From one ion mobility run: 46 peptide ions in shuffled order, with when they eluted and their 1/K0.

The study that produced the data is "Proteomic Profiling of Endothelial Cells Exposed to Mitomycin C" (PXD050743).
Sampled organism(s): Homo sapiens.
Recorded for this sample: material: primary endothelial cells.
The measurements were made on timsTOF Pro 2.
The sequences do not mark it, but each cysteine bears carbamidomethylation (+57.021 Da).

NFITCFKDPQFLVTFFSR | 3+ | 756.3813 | 61.5 min | 0.875
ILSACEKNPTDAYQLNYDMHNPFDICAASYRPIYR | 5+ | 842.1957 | 49.5 min | 1.013
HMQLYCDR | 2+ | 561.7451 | 11.0 min | 0.857
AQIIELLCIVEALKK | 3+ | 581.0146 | 61.7 min | 0.835
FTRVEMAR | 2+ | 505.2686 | 11.1 min | 0.868
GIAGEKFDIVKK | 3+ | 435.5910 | 18.2 min | 0.711
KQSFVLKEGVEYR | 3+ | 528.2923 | 18.1 min | 0.843
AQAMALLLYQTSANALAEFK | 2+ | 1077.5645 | 61.9 min | 1.342
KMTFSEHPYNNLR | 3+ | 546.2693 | 16.7 min | 0.871
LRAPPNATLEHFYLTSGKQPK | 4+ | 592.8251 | 27.6 min | 0.897
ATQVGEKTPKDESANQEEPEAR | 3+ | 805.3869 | 7.8 min | 0.921
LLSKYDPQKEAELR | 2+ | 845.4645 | 17.2 min | 1.091
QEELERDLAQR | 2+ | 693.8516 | 14.0 min | 0.958
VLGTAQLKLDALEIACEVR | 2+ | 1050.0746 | 53.6 min | 1.230
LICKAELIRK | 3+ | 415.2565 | 13.1 min | 0.719
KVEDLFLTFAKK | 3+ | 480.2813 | 39.9 min | 0.766
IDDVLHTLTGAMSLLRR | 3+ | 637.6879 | 59.4 min | 0.893
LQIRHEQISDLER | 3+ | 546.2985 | 18.3 min | 0.847
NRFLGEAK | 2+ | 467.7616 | 9.8 min | 0.818
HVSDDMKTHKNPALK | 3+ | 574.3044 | 7.0 min | 0.840
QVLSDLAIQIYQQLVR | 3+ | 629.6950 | 63.0 min | 0.885
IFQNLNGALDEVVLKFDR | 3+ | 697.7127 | 59.1 min | 0.908
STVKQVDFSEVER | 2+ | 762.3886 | 19.4 min | 0.999
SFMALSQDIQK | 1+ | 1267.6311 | 32.5 min | 1.547
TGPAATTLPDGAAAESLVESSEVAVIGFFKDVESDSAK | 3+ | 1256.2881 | 64.1 min | 1.198
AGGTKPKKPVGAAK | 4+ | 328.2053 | 2.6 min | 0.675
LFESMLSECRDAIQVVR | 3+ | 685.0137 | 45.7 min | 0.925
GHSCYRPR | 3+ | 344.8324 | 2.8 min | 0.672
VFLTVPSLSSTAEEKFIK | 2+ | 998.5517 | 51.2 min | 1.249
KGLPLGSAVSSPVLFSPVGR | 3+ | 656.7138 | 50.3 min | 0.834
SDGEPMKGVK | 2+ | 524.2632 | 7.2 min | 0.853
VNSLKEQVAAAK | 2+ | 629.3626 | 10.3 min | 0.982
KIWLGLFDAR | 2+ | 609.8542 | 48.5 min | 0.928
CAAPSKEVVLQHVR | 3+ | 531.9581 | 14.4 min | 0.822
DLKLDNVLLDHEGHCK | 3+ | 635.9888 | 30.0 min | 0.891
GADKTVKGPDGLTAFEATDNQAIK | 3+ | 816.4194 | 28.4 min | 0.931
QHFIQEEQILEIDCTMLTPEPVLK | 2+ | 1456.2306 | 56.7 min | 1.377
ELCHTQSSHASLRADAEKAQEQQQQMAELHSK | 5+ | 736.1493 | 15.7 min | 0.933
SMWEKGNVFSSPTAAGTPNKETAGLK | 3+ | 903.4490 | 29.2 min | 1.006
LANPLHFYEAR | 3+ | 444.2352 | 32.7 min | 0.785
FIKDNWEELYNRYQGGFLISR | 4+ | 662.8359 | 51.0 min | 0.889
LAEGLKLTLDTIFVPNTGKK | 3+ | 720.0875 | 52.5 min | 0.973
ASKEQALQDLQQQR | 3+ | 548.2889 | 13.7 min | 0.771
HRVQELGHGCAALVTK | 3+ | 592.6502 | 11.7 min | 0.853
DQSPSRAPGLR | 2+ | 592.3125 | 8.9 min | 0.885
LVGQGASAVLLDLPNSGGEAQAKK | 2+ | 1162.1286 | 40.2 min | 1.307